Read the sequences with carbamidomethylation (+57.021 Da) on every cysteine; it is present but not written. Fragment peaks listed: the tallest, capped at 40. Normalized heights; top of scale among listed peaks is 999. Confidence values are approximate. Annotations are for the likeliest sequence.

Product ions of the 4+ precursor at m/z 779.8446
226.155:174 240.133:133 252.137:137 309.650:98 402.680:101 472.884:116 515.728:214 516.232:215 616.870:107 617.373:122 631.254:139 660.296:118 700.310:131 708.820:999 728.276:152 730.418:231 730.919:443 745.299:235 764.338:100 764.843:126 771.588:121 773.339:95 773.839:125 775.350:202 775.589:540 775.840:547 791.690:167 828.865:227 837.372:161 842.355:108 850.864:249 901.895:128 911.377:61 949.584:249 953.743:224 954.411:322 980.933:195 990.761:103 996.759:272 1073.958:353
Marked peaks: 226.155: PK internal; 240.133: b2-H2O; 252.137: y4++; 309.650: y5++; 402.680: y7++; 472.884: y13+++; 515.728: y9++; 516.232: b4; 631.254: b5; 660.296: y12++; 700.310: y13-NH3++; 708.820: y13++; 728.276: b6-NH3; 745.299: b6; 764.338: y14-H2O++; 764.843: y14-H2O++ isotope; 773.339: y14++; 773.839: y14++ isotope; 775.350: precursor-H2O++++; 775.589: precursor-NH3++++; 775.840: precursor-NH3++++ isotope; 828.865: y15-NH3++; 837.372: y15++; 842.355: b7; 850.864: b15++; 901.895: y16++; 953.743: y26+++; 980.933: y18++; 996.759: y27+++; 1073.958: y20++
Suggested sequence: KEEEDNPKGEGTEQEPSTTPEADDDGRR (prob. 0.99)
Elemental formula: C123H194N38O57 | Intensity explained: 77% | Protein: Cleavage and polyadenylation specificity factor subunit 1 (CPSF1, Q10570) | Protein positions: 544-571 | Observed mass: 3115.349 Da

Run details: The origin of the sample is Homo sapiens. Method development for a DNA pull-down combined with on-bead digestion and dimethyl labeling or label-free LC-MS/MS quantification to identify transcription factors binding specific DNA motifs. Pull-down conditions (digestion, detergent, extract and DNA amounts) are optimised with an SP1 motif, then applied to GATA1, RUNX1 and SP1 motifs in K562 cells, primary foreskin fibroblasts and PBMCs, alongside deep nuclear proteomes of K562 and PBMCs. Experimental condition: method: label-free. The enzyme used for digestion was trypsin. Fragmentation used: HCD.